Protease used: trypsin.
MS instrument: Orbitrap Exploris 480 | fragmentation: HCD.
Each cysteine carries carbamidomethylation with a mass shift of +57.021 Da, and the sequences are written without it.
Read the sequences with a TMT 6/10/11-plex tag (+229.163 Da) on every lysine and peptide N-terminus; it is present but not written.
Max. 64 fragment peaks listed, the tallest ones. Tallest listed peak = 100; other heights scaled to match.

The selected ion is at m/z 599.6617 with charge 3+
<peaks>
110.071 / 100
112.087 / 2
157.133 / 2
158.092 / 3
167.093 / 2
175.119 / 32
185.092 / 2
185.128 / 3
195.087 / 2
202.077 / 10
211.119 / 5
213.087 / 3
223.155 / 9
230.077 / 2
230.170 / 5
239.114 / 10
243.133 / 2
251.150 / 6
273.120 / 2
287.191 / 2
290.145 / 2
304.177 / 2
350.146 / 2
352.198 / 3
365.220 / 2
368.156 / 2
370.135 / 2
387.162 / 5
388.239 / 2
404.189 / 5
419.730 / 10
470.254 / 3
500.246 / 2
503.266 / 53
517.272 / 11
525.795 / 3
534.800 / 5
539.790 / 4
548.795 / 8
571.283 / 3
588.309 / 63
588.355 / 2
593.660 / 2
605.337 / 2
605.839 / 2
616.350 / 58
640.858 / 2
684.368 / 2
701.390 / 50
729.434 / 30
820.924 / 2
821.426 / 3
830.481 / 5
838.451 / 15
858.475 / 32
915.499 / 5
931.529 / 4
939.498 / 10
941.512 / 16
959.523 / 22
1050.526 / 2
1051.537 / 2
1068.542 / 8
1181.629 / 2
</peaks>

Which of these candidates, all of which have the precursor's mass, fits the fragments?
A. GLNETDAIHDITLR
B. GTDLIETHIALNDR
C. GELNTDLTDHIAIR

Pick B, GTDLIETHIALNDR. Matched b and y ions: 2 for A, 22 for B and 2 for C.

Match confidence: high
Annotated peaks: {"110.071": "immonium H", "112.087": "immonium R-17", "157.133": "int. IA-28", "158.092": "y1-17", "175.119": "y1", "185.128": "int. IA", "211.119": "int. TH-28", "223.155": "int. HI-28", "230.077": "int. ND", "230.170": "whole tag", "239.114": "int. TH", "243.133": "int. IE", "251.150": "int. HI", "273.120": "y2-17", "287.191": "b1", "290.145": "y2", "350.146": "int. ETH-18", "352.198": "int. THI", "368.156": "int. ETH", "387.162": "y3-17", "388.239": "b2", "404.189": "y3", "419.730": "y7^2+", "470.254": "y8^2+", "500.246": "y4-17", "503.266": "b3", "517.272": "y4", "539.790": "b8-18^2+", "548.795": "b8^2+", "571.283": "y5-17", "588.309": "y5", "588.355": "a4", "593.660": "precursor-18^3+", "605.337": "b9^2+", "605.839": "b9^2+ isotope", "616.350": "b4", "640.858": "b10^2+", "684.368": "y6-17", "701.390": "y6", "729.434": "b5", "821.426": "y7-17", "830.481": "a6", "838.451": "y7", "858.475": "b6", "931.529": "a7", "939.498": "y8", "941.512": "b7-18", "959.523": "b7", "1050.526": "y9-18", "1051.537": "y9-18 isotope", "1068.542": "y9", "1181.629": "y10"}